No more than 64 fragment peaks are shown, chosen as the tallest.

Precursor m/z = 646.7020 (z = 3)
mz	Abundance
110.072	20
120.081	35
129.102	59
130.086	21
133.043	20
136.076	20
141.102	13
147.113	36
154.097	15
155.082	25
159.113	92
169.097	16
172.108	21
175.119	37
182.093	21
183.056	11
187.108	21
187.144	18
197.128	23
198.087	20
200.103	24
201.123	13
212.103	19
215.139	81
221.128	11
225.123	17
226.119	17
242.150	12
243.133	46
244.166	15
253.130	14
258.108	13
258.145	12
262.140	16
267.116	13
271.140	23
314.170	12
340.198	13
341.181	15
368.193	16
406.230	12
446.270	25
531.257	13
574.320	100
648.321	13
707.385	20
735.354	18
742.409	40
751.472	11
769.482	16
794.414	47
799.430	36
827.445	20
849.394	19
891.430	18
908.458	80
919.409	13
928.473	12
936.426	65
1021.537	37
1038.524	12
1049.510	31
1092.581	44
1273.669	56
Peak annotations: 129.102 -> y(1)-18 | 130.086 -> y(1)-17 | 147.113 -> y(1) | 406.230 -> y(4) | 574.320 -> y(6) | 742.409 -> y(8) | 751.472 -> b(7)-18 | 769.482 -> b(7) | 799.430 -> y(9) | 928.473 -> y(10) | 1038.524 -> y(11)-18
Top candidate: IKDVVLTIQEGPAPAGTTK
Confidence in the match: strong
Modified residues: none
Molecular formula: C86H148N22O28
Theoretical neutral mass: 1937.0833 Da
Explained intensity: 21%
Neutral mass: 1937.084 Da
Residues whose order the peaks leave open: I1-T7, I8-Q9, P12-A13, P14-A15, G16-T18

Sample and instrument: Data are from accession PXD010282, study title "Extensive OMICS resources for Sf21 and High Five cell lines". Species listed for the study: Spodoptera frugiperda and Trichoplusia ni. Recorded for this sample: strain: Sf21; material: cells; extract: tryptic peptides, high pH reversed-phase prefractionated; method: MaxQuant Andromeda peak list, HCD FTMS. Digested with trypsin. Where isotope peaks gave a fragment's charge, it was converted to its singly charged m/z.